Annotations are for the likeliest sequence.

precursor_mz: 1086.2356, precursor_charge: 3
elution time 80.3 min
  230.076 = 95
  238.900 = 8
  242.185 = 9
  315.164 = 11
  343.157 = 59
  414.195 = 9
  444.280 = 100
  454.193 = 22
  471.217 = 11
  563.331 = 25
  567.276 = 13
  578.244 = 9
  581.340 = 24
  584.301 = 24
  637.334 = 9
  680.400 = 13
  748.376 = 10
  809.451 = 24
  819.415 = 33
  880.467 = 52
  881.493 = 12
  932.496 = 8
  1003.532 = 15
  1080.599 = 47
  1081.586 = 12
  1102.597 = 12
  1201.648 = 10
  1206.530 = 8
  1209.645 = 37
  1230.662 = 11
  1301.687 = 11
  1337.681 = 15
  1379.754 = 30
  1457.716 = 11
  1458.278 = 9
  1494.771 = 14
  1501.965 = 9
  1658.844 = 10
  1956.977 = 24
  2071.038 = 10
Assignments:
y(4): 444.280
y(5): 581.340
y(6): 680.400
y(7): 809.451
y(10): 1080.599
y(11): 1209.645
y(13): 1379.754
y(14): 1494.771
y(18): 1956.977
y(19): 2071.038
b(2): 230.076
b(3): 343.157
b(4): 414.195
b(5): 471.217
b(6): 584.301
y(2)-H2O: 242.185
y(5)-H2O: 563.331
b(5)-NH3: 454.193
b(6)-NH3: 567.276
a(3): 315.164
PTTYD internal: 578.244
Sequence: DNIAGLVDFLKNPTTYDGLESIAEVHPSIK, strong
Formula: C146H230N36O48; Calculated mass: 3255.6663 Da; Error: +5.7 ppm; Matched intensity: 70%; Bond coverage: 15 of 29; Protein match: Photosystem II extrinsic protein V (psbV, A0T0C6); Residues: 93-122; Species: Phaeodactylum tricornutum; Precursor neutral mass: 3255.685 Da

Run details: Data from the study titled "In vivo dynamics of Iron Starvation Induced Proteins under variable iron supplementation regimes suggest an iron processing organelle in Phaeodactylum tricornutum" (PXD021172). Sampled organism(s): Phaeodactylum tricornutum. Recorded for this sample: material: cells. Digestion of the proteins employed trypsin. The instrument used was Q Exactive Plus.